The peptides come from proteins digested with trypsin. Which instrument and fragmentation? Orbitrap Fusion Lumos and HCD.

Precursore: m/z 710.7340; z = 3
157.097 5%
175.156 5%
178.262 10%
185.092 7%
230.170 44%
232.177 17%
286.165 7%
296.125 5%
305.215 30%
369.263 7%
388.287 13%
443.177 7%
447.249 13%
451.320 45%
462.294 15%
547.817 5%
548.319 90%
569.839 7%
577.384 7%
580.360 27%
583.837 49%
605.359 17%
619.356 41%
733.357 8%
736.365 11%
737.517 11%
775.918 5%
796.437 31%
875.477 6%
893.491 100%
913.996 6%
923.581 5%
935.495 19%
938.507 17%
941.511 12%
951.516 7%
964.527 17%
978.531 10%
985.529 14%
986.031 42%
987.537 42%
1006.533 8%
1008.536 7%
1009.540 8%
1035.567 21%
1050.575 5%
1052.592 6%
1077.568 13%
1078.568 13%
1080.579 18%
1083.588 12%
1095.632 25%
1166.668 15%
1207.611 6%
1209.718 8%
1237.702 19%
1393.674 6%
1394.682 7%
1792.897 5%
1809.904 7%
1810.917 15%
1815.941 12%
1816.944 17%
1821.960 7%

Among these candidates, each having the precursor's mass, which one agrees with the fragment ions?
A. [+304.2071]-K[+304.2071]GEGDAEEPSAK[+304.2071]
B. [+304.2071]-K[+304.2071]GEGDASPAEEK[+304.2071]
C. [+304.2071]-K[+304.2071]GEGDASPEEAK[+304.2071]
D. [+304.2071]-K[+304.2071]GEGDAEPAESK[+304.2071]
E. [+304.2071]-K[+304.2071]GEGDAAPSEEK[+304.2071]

E

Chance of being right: 99%
Matched peaks:
- 451.320: y1 +K[+304.2071]
- 580.360: y2 +E
- 796.437: y4 +SE
- 893.491: y5 +P
- 447.249: y5++
- 964.527: y6 +A
- 1035.567: y7 +A
- 1207.611: y9 +GD
- 1393.674: y11 +GE
- 737.517: b1 +[+304.2071]-K[+304.2071]
- 369.263: b1++
- 923.581: b3 +GE
- 462.294: b3++
- 1095.632: b5 +GD
- 548.319: b5++
- 1166.668: b6 +A
- 583.837: b6++
- 1237.702: b7 +A
- 619.356: b7++
- 775.918: b10++ +PSE
- 875.477: y5-H2O
- 157.097: internal PS-CO
- 185.092: internal PS
- 443.177: internal PSEE
- 305.215: intact tag
- 1394.682: y11 isotope